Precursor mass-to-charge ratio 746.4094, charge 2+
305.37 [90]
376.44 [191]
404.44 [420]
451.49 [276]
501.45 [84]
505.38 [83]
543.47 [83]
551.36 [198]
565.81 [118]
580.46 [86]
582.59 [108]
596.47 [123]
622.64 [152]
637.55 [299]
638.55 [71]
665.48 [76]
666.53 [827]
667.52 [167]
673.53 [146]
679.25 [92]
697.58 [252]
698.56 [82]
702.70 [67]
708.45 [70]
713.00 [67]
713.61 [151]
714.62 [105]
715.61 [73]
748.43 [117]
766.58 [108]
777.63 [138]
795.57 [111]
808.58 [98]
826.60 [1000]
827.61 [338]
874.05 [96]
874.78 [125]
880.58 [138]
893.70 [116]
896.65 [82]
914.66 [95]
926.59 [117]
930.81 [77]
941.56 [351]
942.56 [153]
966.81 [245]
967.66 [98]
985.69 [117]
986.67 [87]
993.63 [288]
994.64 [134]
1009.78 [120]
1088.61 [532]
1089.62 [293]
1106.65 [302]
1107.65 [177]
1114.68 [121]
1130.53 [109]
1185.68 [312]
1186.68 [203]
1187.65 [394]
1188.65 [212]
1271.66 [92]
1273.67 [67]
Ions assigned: {"y(5)": 596.47, "y(6) +T": 697.58, "y(7) +E": 826.60, "y(8) +N[+0.9840]": 941.56, "y(9) +F": 1088.61, "b(1) +[+304.2054]-V": 404.44, "b(2) +F": 551.36, "b(3) +N[+0.9840]": 666.53, "b(4) +E": 795.57, "b(5) +T": 896.65, "b(6) +P": 993.63, "b(7) +I": 1106.65, "y(7)-H2O": 808.58, "b(4)-H2O": 777.63, "a(1)": 376.44, "b(3) iso1": 667.52, "y(6) iso1": 698.56, "y(7) iso1": 827.61, "y(8) iso1": 942.56, "b(6) iso1": 994.64, "y(9) iso1": 1089.62, "b(7) iso1": 1107.65}
Proposed peptide: [+304.2054]-VFN[+0.9840]ETPINPR (prob. 99%)
Mods: an iTRAQ 8-plex tag on the N-terminus and deamidation on N3; Precursor mass error: +0.4 ppm; Intensity explained: 53%; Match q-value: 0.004; Neutral mass: 1490.804 Da; Order taken from the database: N8-R10

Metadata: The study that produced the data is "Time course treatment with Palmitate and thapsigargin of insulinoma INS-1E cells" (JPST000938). organism=Rattus rattus. Conditions of this sample: material: INS-1E insulinoma cells; strain: INS-1E. Proteolysis: trypsin. Instrument: LTQ Orbitrap Velos (fragmentation by CID). The fragment scans are low resolution (about ±0.5 m/z).